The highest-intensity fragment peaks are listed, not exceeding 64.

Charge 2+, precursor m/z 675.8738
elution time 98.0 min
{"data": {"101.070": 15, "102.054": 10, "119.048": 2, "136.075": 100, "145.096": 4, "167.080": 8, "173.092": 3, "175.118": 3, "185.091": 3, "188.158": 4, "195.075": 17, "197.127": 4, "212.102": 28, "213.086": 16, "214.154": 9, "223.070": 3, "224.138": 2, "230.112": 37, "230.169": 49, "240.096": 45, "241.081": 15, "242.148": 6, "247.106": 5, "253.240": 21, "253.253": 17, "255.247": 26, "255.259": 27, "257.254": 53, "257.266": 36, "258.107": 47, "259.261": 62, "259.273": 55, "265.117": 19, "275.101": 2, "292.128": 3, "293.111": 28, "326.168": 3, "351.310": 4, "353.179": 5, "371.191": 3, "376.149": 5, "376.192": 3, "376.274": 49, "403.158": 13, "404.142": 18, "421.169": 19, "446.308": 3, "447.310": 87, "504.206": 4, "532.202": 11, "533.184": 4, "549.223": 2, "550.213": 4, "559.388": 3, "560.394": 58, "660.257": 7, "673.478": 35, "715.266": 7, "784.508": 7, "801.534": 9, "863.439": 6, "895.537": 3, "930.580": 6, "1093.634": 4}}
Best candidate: QEYEQLIAK(+229.16)
Est. probability: 99%
Competing matches: none
Precursor mass error: -4.7 ppm; Matched intensity: 62%; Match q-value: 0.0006; Protein match: Keratin, type I cytoskeletal 9 (KRT9, P35527); Protein's organism: Homo sapiens; Measured neutral mass: 1349.733 Da; Order not shown by the fragments: Q1-E2
Fragment ions:
* 136.08 = Imm-Y
* 447.31 = y2
* 560.39 = y3
* 230.17 = whole tag
* 376.27 = y1
* 258.11 = b2
* 240.10 = b2-H2O
* 230.11 = a2
* 673.48 = y4
* 293.11 = EY internal
* 421.17 = b3
* 265.12 = EY-CO internal
* 404.14 = b3-NH3
* 241.08 = b2-NH3
* 101.07 = a1
* 403.16 = b3-H2O
* 532.20 = b4-H2O
* 102.05 = Imm-E
* 214.15 = QL-CO internal
* 801.53 = y5
* 784.51 = y5-NH3
* 660.26 = b5-H2O
* 930.58 = y6
* 242.15 = QL internal
* 353.18 = EQL-H2O internal
* 1093.63 = y7
* 533.18 = b4-NH3
* 550.21 = b4
* 371.19 = EQL internal
* 275.10 = EY-H2O internal

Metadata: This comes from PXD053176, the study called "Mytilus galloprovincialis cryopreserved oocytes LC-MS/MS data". The sample was taken from Mytilus galloprovincialis. Experimental condition: material: oocytes; multiplexed conditions: seawater control, DMSO 1.5 M, ethylene glycol 1.5 M, each cryoprotectant with flash freezing or monitored slow freezing; fraction: 1. The digest was prepared with trypsin. Run on LTQ Orbitrap Elite.